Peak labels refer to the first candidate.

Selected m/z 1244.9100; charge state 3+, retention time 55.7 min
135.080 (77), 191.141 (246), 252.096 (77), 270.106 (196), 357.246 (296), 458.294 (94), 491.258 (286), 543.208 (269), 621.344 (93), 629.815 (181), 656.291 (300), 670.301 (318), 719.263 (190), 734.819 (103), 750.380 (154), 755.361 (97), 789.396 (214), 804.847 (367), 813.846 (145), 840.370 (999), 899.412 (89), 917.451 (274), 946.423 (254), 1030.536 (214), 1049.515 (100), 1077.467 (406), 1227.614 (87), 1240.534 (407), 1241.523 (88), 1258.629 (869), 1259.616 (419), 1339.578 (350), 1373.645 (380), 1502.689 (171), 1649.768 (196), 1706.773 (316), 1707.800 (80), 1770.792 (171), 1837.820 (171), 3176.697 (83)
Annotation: 357.246 -> y3, 458.294 -> y4, 789.396 -> y7, 917.451 -> y8, 1030.536 -> y9, 1258.629 -> y11, 629.815 -> y11²⁺, 1373.645 -> y12, 1502.689 -> y13, 1649.768 -> y14, 1706.773 -> y15, 1837.820 -> y16, 719.263 -> b6, 946.423 -> b8, 1077.467 -> b9, 1240.534 -> b10, 1339.578 -> b11, 670.301 -> b11²⁺, 734.819 -> b12²⁺, 813.846 -> b14²⁺, 804.847 -> b14-H2O²⁺, 840.370 -> b15-H2O²⁺
Best match: [-17.0265]-QSNYNEKVMYVEGTAVVMGFEDPMLQTDDTPIK - 99%
Theoretical neutral mass: 3731.7045 Da
Precursor mass error: +1.0 ppm
Bond coverage: 18 of 32
Organism: Homo sapiens
Residues whose order the peaks leave open: Q1-E6, K7-V8, G13-T14, A15-V17, P23-M24, T27-D29, P31-K33

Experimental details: Organism of origin: Homo sapiens. Digestion: trypsin. Spectra were acquired by HCD fragmentation.